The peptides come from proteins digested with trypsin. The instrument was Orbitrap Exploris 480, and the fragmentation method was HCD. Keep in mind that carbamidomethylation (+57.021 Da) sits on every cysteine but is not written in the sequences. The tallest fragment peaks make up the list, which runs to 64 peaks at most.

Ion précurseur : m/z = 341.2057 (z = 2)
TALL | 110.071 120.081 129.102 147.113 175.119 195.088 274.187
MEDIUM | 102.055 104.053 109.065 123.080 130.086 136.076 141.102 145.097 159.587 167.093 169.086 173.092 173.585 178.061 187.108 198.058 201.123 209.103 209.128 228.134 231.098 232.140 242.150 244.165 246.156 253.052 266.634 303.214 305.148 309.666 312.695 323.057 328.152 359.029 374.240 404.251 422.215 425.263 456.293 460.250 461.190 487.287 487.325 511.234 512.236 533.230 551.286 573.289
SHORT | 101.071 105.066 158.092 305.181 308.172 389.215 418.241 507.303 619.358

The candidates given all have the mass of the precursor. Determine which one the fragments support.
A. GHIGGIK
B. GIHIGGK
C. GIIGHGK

A

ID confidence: 0.95
Assigned peaks: imm H (110.071), y1-18 (129.102), y1-17 (130.086), y1 (147.113), a2 (167.093), b2 (195.088), int(IGG) (228.134), y5^2+ (244.165), b3 (308.172), y6^2+ (312.695), y4 (374.240), b5 (422.215), y5 (487.325)